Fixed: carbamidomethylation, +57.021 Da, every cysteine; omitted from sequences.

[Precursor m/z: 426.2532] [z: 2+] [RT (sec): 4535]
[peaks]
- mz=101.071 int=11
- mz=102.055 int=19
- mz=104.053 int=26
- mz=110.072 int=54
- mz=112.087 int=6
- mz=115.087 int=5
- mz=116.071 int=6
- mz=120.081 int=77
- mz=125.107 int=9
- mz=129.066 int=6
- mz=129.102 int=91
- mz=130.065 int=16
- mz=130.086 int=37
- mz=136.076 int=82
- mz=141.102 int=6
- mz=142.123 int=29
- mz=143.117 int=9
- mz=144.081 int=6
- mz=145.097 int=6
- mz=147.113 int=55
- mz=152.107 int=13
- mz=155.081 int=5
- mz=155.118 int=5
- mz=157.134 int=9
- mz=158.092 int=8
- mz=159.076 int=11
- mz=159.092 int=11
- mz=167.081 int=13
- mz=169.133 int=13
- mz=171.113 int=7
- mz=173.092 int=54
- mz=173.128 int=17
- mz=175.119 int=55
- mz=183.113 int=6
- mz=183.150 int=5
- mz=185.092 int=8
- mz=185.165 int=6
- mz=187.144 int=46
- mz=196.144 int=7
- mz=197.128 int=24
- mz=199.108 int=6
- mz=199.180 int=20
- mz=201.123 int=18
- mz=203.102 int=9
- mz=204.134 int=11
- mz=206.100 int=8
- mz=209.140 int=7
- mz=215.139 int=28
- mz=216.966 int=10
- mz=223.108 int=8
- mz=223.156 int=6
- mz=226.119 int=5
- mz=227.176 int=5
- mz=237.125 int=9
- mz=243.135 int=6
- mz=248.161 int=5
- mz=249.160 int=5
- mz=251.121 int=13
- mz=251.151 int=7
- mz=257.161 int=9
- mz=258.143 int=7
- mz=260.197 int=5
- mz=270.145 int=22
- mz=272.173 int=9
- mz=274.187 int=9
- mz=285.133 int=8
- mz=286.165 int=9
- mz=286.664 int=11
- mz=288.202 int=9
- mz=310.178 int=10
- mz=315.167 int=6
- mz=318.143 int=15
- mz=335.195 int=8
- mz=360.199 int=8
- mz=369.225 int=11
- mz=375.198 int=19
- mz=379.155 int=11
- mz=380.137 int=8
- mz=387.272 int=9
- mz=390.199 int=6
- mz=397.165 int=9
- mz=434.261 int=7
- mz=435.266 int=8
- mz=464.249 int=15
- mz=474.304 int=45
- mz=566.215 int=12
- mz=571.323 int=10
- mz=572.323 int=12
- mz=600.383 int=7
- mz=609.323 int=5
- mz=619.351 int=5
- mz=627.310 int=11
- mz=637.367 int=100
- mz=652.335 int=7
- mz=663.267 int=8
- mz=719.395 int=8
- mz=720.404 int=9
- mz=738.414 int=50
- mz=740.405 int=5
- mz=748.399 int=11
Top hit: LTYSIVR (confident)
Modified residues: none
Calculated monoisotopic mass: 850.4913 Da
Organism: Homo sapiens
Measured neutral mass: 850.492 Da
Order not fixed by the main ion series: none
Fragment assignments:
- y5, 637.367
- immonium Y, 136.076
- y1, 175.119
- y6, 738.414
- a2, 187.144
- y4, 474.304
- b2, 215.139
- b2-H2O, 197.128
- y5-H2O++, 310.178
- y2, 274.187
- y2-NH3, 257.161
- y3, 387.272
- y6-H2O, 720.404
- y1-NH3, 158.092
- immonium R-NH3, 112.087
- y5-H2O, 619.351

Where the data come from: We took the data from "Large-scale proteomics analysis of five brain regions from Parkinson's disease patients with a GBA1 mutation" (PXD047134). Sample origin: Homo sapiens. Non-targeted proteomics of post-mortem brain tissue from Parkinson's disease patients with a GBA1 mutation, idiopathic Parkinson's disease patients and matched controls. The study asks how protein levels and pathways differ between these groups across five brain regions. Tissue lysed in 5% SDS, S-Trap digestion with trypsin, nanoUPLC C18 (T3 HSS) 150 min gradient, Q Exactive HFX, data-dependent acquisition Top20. The sample: material: brain tissue; clinical group: idiopathic Parkinson's disease. The peptides result from digestion with trypsin. Fragmentation | HCD.